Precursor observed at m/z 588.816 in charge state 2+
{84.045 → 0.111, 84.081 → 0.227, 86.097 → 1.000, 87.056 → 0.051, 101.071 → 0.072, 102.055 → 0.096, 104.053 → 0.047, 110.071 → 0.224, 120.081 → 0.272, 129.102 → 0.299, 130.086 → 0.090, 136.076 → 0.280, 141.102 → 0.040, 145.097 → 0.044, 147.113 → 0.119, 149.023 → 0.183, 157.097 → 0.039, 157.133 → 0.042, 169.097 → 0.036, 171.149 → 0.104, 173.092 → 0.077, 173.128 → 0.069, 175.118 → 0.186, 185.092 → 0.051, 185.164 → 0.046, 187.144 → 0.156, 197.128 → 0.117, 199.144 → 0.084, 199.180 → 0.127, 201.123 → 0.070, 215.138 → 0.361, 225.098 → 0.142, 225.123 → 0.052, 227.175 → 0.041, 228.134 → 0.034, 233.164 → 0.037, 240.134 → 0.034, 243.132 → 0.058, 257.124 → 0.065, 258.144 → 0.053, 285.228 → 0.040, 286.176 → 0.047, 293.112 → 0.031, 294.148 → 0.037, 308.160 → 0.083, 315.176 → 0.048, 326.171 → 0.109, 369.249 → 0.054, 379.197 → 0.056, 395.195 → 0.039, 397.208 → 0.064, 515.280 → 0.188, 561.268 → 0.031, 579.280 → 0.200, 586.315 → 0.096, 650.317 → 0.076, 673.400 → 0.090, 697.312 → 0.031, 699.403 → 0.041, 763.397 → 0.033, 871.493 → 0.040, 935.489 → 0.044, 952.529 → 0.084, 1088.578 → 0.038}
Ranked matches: {"SHSVFMITVR": "weak, 60%"}
Observed mass: 1175.617 Da
Peaks accounted for: 86.097 = immonium L/I | 104.053 = immonium M | 110.071 = immonium H | 120.081 = immonium F | 175.118 = y1 | 225.098 = b2 | 935.489 = y8-NH3 | 952.529 = y8

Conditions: Derived from Schistosoma mansoni. Experimental condition: material: male posterior third (back end); time: adult, 45 days after mouse infection; sex: male. Enzyme: trypsin.